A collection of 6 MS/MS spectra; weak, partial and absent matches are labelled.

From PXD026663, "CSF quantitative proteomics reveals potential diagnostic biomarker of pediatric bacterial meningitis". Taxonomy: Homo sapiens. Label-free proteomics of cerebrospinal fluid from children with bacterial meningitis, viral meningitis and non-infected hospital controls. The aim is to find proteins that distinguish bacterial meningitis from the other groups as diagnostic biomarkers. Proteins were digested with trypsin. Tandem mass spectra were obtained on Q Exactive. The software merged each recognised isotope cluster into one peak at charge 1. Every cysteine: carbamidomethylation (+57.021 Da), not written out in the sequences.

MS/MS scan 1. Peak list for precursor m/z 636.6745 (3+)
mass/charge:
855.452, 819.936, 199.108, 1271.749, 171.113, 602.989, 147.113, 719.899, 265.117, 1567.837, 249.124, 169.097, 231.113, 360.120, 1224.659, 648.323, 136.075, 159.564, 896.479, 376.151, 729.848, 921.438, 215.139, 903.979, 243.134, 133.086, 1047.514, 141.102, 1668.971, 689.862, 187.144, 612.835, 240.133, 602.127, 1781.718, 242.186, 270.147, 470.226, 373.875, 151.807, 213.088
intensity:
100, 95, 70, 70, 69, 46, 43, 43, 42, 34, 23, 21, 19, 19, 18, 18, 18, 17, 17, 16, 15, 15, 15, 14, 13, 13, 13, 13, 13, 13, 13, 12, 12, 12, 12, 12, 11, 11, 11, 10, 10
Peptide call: none found

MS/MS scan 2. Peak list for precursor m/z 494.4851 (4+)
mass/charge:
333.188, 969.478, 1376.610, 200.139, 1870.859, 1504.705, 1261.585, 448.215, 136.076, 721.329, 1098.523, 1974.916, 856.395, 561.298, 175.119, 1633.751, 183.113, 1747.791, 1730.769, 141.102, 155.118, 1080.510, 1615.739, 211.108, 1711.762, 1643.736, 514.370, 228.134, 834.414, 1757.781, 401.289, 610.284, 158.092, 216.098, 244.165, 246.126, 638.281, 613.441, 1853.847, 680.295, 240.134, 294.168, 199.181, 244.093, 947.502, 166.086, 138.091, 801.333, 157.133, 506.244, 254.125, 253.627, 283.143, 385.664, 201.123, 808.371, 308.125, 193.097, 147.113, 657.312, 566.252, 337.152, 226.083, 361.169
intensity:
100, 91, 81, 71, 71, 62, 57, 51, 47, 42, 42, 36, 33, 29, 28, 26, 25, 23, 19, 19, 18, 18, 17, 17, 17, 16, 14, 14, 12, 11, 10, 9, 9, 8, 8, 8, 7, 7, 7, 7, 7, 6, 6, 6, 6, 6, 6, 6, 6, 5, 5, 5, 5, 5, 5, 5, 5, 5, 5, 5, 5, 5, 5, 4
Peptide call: NLNEKDYELLCLDGTR with a sodium ion in place of a proton (+21.982 Da) (unlocalised) (fairly high, 90%)
Protein match: Serotransferrin (TF, P02787)
Ion assignments:
175.119 → y1
333.188 → y3
448.215 → y4
561.298 → y5
721.329 → y6
361.169 → y6++
834.414 → y7
947.502 → y8
1098.523 → y9
1261.585 → y10
1376.610 → y11
1504.705 → y12
1633.751 → y13
1747.791 → y14
228.134 → b2
158.092 → y1-NH3
216.098 → y4-NH3++
1080.510 → y9-H2O
680.295 → y11-NH3++
1615.739 → y13-H2O
808.371 → y13-H2O++
1730.769 → y14-NH3
211.108 → b2-NH3
200.139 → a2
1974.916 → precursor
226.083 → NE-H2O internal
244.093 → NE internal
136.076 → Imm-Y

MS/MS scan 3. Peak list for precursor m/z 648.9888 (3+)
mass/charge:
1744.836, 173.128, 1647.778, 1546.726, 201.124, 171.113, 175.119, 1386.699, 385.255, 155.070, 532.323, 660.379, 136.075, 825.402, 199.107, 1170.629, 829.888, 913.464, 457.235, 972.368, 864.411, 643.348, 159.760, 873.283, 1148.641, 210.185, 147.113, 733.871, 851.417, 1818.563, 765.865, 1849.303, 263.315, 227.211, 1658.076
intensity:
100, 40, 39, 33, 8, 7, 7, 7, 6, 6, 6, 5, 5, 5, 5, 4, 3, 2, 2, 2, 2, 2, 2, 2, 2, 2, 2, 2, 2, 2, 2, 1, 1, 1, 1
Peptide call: SIPTCTDFEVIQFPLR and a sodium ion in place of a proton (+21.982 Da), position not fixed by the fragments (fairly high, 90%)
Protein match: SPARC-like protein 1 (SPARCL1, Q14515)
Ion assignments:
175.119 → y1
385.255 → y3
532.323 → y4
660.379 → y5
1170.629 → y9
1386.699 → y11
1546.726 → y12
1647.778 → y13
1744.836 → y14
201.124 → b2
643.348 → y5-NH3
864.411 → y14-NH3++
173.128 → a2
171.113 → PT-CO internal
199.107 → PT internal

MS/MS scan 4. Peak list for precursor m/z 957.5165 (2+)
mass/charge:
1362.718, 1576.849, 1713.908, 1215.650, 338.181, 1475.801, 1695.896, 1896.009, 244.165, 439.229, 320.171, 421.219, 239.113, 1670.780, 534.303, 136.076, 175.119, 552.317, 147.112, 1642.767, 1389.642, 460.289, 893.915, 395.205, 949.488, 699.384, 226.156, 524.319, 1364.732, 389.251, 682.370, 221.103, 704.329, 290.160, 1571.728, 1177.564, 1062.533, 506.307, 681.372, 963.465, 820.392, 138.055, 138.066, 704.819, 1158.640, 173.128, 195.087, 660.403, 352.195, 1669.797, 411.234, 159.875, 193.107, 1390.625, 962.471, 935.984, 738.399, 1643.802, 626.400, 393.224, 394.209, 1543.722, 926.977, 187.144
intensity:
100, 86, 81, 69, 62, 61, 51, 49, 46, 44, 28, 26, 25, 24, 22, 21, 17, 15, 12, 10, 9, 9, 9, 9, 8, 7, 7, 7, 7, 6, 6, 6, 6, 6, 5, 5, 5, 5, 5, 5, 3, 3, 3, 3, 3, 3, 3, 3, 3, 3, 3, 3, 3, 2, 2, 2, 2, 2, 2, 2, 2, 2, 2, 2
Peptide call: SLHTLFGD[-18.0106]KLCTVATLR (fairly high, 85%); another sequence or form (very low, 15%)
PTMs: dehydration on D8
Precursor error: -0.4 ppm
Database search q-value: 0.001
Protein match: Albumin (ALB, P02768)
Ion assignments:
175.119 → y1
389.251 → y3
460.289 → y4
660.403 → y6
1215.650 → y11
1362.718 → y12
1475.801 → y13
738.399 → y13++
1576.849 → y14
1713.908 → y15
338.181 → b3
439.229 → b4
552.317 → b5
699.384 → b6
1695.896 → y15-H2O
320.171 → b3-H2O
421.219 → b4-H2O
534.303 → b5-H2O
681.372 → b6-H2O
173.128 → a2
411.234 → a4
524.319 → a5
221.103 → HT-H2O internal
239.113 → HT internal
352.195 → LHT internal

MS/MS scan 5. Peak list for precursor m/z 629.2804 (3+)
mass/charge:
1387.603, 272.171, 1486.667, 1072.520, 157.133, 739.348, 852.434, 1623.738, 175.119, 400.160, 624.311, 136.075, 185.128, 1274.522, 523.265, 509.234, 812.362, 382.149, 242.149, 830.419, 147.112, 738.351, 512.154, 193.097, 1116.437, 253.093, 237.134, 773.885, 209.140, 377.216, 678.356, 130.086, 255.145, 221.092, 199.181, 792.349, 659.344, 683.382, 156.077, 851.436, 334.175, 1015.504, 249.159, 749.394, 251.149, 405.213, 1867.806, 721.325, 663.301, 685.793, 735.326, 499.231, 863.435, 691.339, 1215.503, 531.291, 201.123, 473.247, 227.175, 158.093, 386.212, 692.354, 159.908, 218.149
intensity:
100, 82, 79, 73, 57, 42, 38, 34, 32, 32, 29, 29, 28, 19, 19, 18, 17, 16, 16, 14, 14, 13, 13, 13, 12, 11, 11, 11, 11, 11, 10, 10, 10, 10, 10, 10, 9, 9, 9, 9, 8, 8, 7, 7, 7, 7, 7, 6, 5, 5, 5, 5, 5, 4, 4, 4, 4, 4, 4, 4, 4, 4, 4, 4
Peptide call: FDHVITNMNNNYEPR with a sodium ion in place of a proton (+21.982 Da); the site is not settled (low, 40%); another sequence or form (low, 60%)
Ion assignments:
175.119 → y1
272.171 → y2
1274.522 → y10
1387.603 → y11
1486.667 → y12
1623.738 → y13
812.362 → y13++
400.160 → b3
499.231 → b4
158.093 → y1-NH3
255.145 → y2-NH3
685.793 → y11-NH3++
735.326 → y12-NH3++
382.149 → b3-H2O
209.140 → HV-CO internal
237.134 → HV internal
253.093 → DH internal
136.075 → Imm-Y

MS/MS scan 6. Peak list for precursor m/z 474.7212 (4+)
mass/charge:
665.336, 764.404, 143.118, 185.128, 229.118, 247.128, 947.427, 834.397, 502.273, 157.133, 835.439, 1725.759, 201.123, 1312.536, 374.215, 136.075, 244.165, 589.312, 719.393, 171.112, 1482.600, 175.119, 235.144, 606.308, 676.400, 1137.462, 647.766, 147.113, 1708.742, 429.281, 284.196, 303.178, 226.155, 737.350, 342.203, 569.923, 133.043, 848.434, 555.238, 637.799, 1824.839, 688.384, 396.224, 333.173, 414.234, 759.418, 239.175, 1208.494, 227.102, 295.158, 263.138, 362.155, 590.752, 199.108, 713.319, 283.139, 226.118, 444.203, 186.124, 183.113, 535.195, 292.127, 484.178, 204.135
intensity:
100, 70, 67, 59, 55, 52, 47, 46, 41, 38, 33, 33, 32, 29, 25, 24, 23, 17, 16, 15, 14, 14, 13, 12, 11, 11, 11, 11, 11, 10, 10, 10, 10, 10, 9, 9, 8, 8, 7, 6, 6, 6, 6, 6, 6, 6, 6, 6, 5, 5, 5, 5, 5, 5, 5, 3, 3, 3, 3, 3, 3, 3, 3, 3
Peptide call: AVGDKLPECEAVCGKPK plus a calcium ion in place of two protons (+37.947 Da), site not determined (fairly high, 90%)
Ion assignments:
147.113 → y1
244.165 → y2
429.281 → y4
589.312 → y5
295.158 → y5++
688.384 → y6
759.418 → y7
1312.536 → y11
713.319 → y12++
1725.759 → y15
1824.839 → y16
171.112 → b2
1137.462 → b10
1208.494 → b11
226.155 → y2-H2O
647.766 → y11-H2O++
1708.742 → y15-NH3
143.118 → a2
414.234 → GDKL internal
133.043 → Imm-C(cam)